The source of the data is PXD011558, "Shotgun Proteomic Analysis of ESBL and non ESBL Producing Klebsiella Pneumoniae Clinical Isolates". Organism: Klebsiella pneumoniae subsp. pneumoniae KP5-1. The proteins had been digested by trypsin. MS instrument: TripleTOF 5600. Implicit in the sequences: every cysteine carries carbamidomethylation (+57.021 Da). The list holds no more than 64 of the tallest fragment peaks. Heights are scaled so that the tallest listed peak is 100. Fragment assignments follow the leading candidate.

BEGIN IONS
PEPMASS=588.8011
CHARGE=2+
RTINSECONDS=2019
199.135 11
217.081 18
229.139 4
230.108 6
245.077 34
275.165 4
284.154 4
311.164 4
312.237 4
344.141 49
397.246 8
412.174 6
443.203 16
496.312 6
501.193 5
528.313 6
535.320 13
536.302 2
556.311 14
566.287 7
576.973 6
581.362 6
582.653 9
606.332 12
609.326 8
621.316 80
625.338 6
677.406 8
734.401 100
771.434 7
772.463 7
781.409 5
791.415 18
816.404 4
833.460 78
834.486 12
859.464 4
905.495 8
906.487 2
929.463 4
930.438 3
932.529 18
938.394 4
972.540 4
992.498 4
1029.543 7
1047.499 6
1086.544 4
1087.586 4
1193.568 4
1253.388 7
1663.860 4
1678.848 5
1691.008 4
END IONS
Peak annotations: {"217.081": "a2", "245.077": "b2", "311.164": "y4 2+", "344.141": "b3", "443.203": "b4", "556.311": "b5", "621.316": "y4", "734.401": "y5", "816.404": "b7", "833.460": "y6", "932.529": "y7"}
Match: DEVVLPYWR [99%]
Modifications: none; Formula: C56H81N13O15; Theoretical neutral mass: 1175.5975 Da; Share of listed intensity explained: 61%; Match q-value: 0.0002; Measured neutral mass: 1175.588 Da; Order not shown by the fragments: D1-E2, P6-Y7, W8-R9